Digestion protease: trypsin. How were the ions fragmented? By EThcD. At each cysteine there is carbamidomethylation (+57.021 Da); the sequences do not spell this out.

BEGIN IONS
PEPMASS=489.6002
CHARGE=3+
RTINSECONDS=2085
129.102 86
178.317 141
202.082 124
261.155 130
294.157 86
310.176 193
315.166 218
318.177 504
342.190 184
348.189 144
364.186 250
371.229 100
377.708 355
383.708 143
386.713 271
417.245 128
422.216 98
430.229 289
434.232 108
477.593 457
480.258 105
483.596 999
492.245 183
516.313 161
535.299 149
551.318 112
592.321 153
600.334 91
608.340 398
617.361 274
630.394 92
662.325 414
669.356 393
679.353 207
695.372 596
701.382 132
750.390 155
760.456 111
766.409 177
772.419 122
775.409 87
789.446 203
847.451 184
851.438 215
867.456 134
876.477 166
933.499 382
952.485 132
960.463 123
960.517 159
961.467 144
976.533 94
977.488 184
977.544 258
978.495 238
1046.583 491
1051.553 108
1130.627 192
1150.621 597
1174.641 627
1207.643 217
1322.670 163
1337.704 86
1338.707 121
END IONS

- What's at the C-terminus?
  Lysine, i.e. K.

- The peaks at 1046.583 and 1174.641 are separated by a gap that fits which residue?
  Between the peaks lies a gap of 128.058, matching glutamine (Q), for which the residue mass is 128.059.

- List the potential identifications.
  KDGVVTTASGLQYK (99%)

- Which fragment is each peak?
  * 310.176 = y2
* 551.318 = y4
* 608.340 = y5
* 695.372 = y6
* 348.189 = y6++
* 766.409 = y7
* 383.708 = y7++
* 867.456 = y8
* 434.232 = y8++
* 294.157 = z2
* 422.216 = z3
* 535.299 = z4
* 592.321 = z5
* 679.353 = z6
* 750.390 = z7
* 851.438 = z8
* 952.485 = z9
* 1051.553 = z10
* 1150.621 = z11
* 1207.643 = z12
* 1322.670 = z13
* 600.334 = b6
* 701.382 = b7
* 772.419 = b8
* 386.713 = b8++
* 430.229 = b9++
* 261.155 = c2
* 318.177 = c3
* 417.245 = c4
* 516.313 = c5
* 617.361 = c6
* 789.446 = c8
* 876.477 = c9
* 933.499 = c10
* 1046.583 = c11
* 1174.641 = c12
* 1337.704 = c13
* 669.356 = c13++
* 129.102 = y1-H2O
* 342.190 = b7-H2O++
* 377.708 = b8-H2O++
* 483.596 = p-H2O+++
* 1338.707 = c13 M+1

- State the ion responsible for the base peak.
  m/z 483.596 is assigned as p-H2O+++, that is, the whole peptide after loss of water.